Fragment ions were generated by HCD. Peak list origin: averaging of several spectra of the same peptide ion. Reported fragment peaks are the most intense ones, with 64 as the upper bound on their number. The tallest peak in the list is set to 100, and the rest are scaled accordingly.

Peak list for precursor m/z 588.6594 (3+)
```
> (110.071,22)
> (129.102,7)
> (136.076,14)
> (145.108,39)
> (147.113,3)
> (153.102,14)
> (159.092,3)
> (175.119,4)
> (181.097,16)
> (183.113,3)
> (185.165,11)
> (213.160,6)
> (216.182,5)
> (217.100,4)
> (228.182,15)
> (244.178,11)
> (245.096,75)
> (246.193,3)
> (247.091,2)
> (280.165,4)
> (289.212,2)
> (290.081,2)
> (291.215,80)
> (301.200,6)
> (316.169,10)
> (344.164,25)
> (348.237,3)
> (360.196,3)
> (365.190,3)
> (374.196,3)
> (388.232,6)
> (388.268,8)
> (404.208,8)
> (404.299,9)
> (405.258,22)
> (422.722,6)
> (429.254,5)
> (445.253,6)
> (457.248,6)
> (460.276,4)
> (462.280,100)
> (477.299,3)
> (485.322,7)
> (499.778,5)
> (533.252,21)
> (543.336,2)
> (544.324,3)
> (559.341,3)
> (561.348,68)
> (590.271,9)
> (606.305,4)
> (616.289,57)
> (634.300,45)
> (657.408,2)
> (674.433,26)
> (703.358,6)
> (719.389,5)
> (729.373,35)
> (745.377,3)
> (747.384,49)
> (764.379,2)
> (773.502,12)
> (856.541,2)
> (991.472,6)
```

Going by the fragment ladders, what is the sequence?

Precursor m/z 588.6594, charge 3+, neutral mass 1762.956 Da.

y ions, from the C-terminus, starting at water plus a proton (19.018):
y1 291.215: +272.197 = K(+144.10)
y2 405.258: +114.043 = N
y3 462.280: +57.022 = G
y4 561.348: +99.068 = V
y5 674.433: +113.085 = L/I
y6 773.502: +99.069 = V
How far from the last y ion to MH+? 990.46 = unidentified residues

b ions: N-terminus first, starting mass one proton (1.007):
b1 244.178: +243.171 = V with the terminal +144.10
b 404.208: +160.030 = maybe C + G; order not shown
b 533.252: +129.044 = E
b 634.300: +101.048 = T
b 747.384: +113.084 = L/I
b 991.472: +244.088 = maybe D + E, or M(+15.99) + P; order not shown

These singly charged ions give only part of the sequence: (+144.10)-V<160.030>ETL<244.088>VLVGNK(+144.10). Leu and Ile weigh the same, so both are written L.

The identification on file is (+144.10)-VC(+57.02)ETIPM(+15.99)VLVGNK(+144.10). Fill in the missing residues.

The gap of 160.030 is C(+57.02), calculated 160.031.
The gap of 244.088 is PM(+15.99), calculated 244.088.
Total: 1762.956 Da calculated, 1762.956 Da from the precursor.

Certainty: very strong, 99%
Annotated peaks:
y1: 291.215
y2: 405.258
y3: 462.280
y4: 561.348
y5: 674.433
y6: 773.502
b1: 244.178
b2: 404.208
b3: 533.252
b4: 634.300
b5: 747.384
b7: 991.472
y2-NH3: 388.232
y3-NH3: 445.253
y4-H2O: 543.336
y4-NH3: 544.324
y5-NH3: 657.408
y7-CH4SO: 856.541
b4-H2O: 616.289
b5-H2O: 729.373
a1: 216.182
a4: 606.305
a5: 719.389
int. VL-CO: 185.165
int. VL: 213.160
int. PM(+15.99)-CO: 217.100
int. PM(+15.99): 245.096
int. C(+57.02)E: 290.081
int. PM(+15.99)V: 344.164
int. M(+15.99)VL: 360.196
int. IPM(+15.99)V: 457.248
whole tag: 145.108